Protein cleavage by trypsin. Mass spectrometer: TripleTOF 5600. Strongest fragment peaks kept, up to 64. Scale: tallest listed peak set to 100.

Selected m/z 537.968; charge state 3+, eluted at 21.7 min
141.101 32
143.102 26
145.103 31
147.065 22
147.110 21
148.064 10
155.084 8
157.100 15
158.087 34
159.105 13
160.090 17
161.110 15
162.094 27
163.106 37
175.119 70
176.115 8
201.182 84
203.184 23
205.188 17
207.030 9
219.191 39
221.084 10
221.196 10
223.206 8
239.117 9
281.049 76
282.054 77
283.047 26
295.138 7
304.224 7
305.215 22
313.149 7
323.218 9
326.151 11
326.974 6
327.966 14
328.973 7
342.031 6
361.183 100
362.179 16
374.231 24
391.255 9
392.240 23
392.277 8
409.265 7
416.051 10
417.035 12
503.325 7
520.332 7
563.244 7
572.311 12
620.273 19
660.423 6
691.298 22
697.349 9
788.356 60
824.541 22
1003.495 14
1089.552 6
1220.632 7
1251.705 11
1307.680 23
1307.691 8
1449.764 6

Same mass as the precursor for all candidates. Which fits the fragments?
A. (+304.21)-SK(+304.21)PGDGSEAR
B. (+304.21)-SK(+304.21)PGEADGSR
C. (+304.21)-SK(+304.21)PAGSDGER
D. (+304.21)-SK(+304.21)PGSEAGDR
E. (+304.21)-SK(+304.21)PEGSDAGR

(C)

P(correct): 99%
Identified fragments: [(175.119, "y1"), (305.215, "cleaved tag"), (313.149, "internal PAGS"), (361.183, "y3"), (392.240, "b1"), (563.244, "y5"), (620.273, "y6"), (691.298, "y7"), (788.356, "y8"), (824.541, "b2"), (1220.632, "y9"), (1251.705, "b7")]